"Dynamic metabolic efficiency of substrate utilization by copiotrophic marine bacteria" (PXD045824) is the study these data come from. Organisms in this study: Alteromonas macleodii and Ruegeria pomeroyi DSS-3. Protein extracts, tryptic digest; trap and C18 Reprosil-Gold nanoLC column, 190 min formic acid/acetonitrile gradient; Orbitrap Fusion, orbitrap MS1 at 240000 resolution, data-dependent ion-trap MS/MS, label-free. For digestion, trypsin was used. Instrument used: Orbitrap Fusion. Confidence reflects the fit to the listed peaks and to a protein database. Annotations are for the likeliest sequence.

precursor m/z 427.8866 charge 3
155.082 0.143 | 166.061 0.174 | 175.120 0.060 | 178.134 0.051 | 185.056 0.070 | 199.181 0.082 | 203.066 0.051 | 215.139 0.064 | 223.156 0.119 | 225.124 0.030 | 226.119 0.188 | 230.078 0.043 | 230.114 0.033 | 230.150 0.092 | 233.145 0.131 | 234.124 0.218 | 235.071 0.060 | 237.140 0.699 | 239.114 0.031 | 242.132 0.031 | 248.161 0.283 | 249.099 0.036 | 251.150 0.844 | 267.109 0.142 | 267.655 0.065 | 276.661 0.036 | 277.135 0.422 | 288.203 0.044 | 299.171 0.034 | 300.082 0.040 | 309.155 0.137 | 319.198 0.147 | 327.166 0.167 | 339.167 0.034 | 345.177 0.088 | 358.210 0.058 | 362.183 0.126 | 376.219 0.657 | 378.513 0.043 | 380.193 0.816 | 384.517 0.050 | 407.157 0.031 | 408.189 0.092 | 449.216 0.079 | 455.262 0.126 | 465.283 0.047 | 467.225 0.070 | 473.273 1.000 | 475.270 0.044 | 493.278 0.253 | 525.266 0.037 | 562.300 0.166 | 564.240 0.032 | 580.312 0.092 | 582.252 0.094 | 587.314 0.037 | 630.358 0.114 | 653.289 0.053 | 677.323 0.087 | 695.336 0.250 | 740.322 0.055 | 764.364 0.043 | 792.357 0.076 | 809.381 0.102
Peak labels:
m/z 155.082: internal PG
m/z 185.056: internal SD-H2O
m/z 203.066: internal SD
m/z 223.156: a2
m/z 226.119: internal PGA
m/z 230.078: internal DN
m/z 230.114: internal GAT
m/z 230.150: y2-H2O
m/z 237.140: y5++
m/z 239.114: internal HE-CO
m/z 248.161: y2
m/z 249.099: internal HE-H2O
m/z 251.150: b2
m/z 267.109: internal HE
m/z 319.198: y3
m/z 327.166: internal PGAT
m/z 339.167: b6-H2O++
m/z 358.210: y4-H2O
m/z 362.183: b3-H2O
m/z 376.219: y4
m/z 380.193: b3
m/z 455.262: y5-H2O
m/z 465.283: a4
m/z 467.225: internal HELS
m/z 473.273: y5
m/z 475.270: b4-H2O
m/z 493.278: b4
m/z 562.300: b5-H2O
m/z 580.312: b5
m/z 587.314: y6
m/z 677.323: b6-H2O
m/z 695.336: b6
m/z 792.357: b7-NH3
m/z 809.381: b7
Candidate sequences:
* LHELSDNPGATK | 0.99
Elemental formula: C54H88N16O20 | Calculated monoisotopic mass: 1280.6361 Da | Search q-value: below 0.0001 | Source protein: Large ribosomal subunit protein uL15 (rplO, Q5LW38) | Residues: 3-14 | Precursor neutral mass: 1280.638 Da | Order not shown by the fragments: L1-H2, T11-K12